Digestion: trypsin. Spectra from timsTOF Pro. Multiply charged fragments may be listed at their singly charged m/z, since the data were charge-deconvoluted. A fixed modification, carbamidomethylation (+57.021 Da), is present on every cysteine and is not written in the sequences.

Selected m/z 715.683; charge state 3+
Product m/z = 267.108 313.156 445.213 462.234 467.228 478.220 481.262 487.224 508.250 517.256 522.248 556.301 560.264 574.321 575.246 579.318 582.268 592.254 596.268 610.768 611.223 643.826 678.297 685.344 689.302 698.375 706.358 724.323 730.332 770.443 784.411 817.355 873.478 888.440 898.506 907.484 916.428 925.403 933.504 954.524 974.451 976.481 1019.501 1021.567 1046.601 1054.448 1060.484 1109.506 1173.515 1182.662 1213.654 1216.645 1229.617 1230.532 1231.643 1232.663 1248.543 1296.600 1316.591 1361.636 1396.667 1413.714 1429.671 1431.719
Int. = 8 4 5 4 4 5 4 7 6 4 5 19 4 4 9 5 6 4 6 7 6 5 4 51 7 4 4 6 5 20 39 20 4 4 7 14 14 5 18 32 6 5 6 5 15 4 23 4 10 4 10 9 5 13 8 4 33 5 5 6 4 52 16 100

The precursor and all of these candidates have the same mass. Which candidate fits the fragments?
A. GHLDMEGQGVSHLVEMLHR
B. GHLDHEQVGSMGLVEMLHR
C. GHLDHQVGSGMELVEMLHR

Which one? B, GHLDHEQVGSMGLVEMLHR. Counting the matched b and y ions gives 5 for A, 14 for B and 6 for C.

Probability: 0.99
Peak labels: [(478.220, "b9-H2O²⁺"), (487.224, "b9²⁺"), (556.301, "y4"), (560.264, "b5"), (596.268, "b11²⁺"), (685.344, "y5"), (689.302, "b6"), (784.411, "y6"), (817.355, "b7"), (916.428, "b8"), (954.524, "y8"), (1060.484, "b10"), (1173.515, "b11-H2O"), (1229.617, "y11"), (1230.532, "b12-H2O"), (1248.543, "b12"), (1361.636, "b13")]